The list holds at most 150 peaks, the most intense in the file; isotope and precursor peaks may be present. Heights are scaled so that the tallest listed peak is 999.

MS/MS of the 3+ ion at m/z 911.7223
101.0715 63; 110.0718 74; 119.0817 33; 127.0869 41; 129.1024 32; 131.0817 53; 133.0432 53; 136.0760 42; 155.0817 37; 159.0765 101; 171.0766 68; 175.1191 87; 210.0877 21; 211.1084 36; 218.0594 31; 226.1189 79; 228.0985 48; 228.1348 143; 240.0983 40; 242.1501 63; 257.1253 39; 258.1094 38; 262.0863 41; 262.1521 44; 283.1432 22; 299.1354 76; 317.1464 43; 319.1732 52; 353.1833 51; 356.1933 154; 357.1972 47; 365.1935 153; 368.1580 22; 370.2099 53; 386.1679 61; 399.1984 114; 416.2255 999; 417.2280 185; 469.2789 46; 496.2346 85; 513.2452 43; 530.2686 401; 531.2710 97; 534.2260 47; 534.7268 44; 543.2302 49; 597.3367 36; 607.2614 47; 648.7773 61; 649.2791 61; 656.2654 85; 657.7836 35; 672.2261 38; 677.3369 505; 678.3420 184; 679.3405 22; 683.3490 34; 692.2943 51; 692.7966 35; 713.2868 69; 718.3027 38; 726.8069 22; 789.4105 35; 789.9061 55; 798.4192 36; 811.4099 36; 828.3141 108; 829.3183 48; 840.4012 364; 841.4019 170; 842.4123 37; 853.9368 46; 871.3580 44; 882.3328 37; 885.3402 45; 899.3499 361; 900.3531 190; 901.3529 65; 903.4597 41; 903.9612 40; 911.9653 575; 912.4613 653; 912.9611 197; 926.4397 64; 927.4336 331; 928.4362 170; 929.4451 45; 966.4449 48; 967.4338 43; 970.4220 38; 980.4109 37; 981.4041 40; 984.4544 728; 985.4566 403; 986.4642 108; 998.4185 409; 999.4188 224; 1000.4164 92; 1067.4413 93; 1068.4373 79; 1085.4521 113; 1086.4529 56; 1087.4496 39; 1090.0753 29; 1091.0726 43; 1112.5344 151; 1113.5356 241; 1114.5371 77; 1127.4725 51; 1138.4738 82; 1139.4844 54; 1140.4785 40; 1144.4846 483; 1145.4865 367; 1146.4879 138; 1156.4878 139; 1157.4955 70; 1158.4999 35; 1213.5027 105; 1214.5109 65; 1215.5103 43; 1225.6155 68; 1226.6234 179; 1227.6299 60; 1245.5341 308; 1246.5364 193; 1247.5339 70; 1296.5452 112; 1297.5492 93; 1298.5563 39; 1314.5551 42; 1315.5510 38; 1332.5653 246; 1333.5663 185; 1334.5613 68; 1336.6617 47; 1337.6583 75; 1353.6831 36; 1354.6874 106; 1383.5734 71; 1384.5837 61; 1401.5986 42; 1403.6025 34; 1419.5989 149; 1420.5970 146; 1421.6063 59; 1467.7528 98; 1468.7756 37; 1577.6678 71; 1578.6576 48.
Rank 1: INHMC[Carbamidomethyl]GN[Deamidated]AVSAGTSSTC[Carbamidomethyl]GSYFNPGSR, probability 0.99
Mods: carbamidomethylation on C5, deamidation on N7 and carbamidomethylation on C17
Calculated monoisotopic mass: 2732.1377 Da
Precursor mass error: +2.7 ppm
Intensity explained: 74%
Cleavages seen: 24 of 25
Observed mass: 2732.145 Da
Stretches of unproven order: I1-N2
Labelled peaks: 110.0718 = H immonium, 127.0869 = internal PG-CO, 131.0817 = internal SA-CO, 133.0432 = C(cam) immonium, 136.0760 = Y immonium, 155.0817 = internal PG, 159.0765 = internal SA, 175.1191 = y1, 211.1084 = b2-NH3, 218.0594 = internal C[Carbamidomethyl]G, 228.1348 = b2, 257.1253 = y5-NH3(2+), 262.0863 = internal TC[Carbamidomethyl], 262.1521 = y2, 317.1464 = internal SAGT, 319.1732 = y3, 365.1935 = b3, 399.1984 = y4-NH3, 416.2255 = y4, 417.2280 = y4+i, 496.2346 = b4, 513.2452 = y5-NH3, 530.2686 = y5, 531.2710 = y5+i, 534.2260 = b10-H2O(2+), 534.7268 = b10-H2O(2+)+i, 543.2302 = b10(2+), 607.2614 = b12(2+), 648.7773 = b13-H2O(2+), 649.2791 = b13-H2O(2+)+i, 656.2654 = b5, 657.7836 = b13(2+), 677.3369 = y6, 678.3420 = y6+i, 679.3405 = y6+2i, 692.2943 = b14-H2O(2+), 692.7966 = b14-H2O(2+)+i, 713.2868 = b6, 828.3141 = b7, 829.3183 = b7+i, 840.4012 = y7, 841.4019 = y7+i, 842.4123 = y7+2i, 871.3580 = a8, 882.3328 = b8-NH3, 899.3499 = b8, 900.3531 = b8+i, 901.3529 = b8+2i, 927.4336 = y8, 928.4362 = y8+i, 929.4451 = y8+2i, 966.4449 = y9-H2O, 967.4338 = y9-NH3, 970.4220 = a9, 980.4109 = b9-H2O, 984.4544 = y9, 985.4566 = y9+i, 986.4642 = y9+2i, 998.4185 = b9, 999.4188 = b9+i, 1000.4164 = b9+2i, 1067.4413 = b10-H2O, 1068.4373 = b10-H2O+i, 1085.4521 = b10, 1086.4529 = b10+i, 1087.4496 = b10+2i, 1138.4738 = b11-H2O, 1139.4844 = b11-H2O+i, 1140.4785 = b11-H2O+2i, 1144.4846 = y10, 1145.4865 = y10+i, 1146.4879 = y10+2i, 1156.4878 = b11, 1157.4955 = b11+i, 1158.4999 = b11+2i, 1213.5027 = b12, 1214.5109 = b12+i, 1215.5103 = b12+2i, 1245.5341 = y11, 1246.5364 = y11+i, 1247.5339 = y11+2i, 1296.5452 = b13-H2O, 1297.5492 = b13-H2O+i, 1298.5563 = b13-H2O+2i, 1314.5551 = b13, 1315.5510 = b13+i, 1332.5653 = y12, 1333.5663 = y12+i, 1334.5613 = y12+2i, 1383.5734 = b14-H2O, 1384.5837 = b14-H2O+i, 1401.5986 = b14, 1419.5989 = y13, 1420.5970 = y13+i, 1421.6063 = y13+2i, 1577.6678 = y15, 1578.6576 = y15+i

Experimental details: The biological source of the sample is Homo sapiens. Recorded for this sample: material: stimulated saliva; extract: LysC and trypsin digest; method: nano-LC C18 reversed phase, Q Exactive HF, top12 DDA HCD. Fragmentation was carried out by HCD.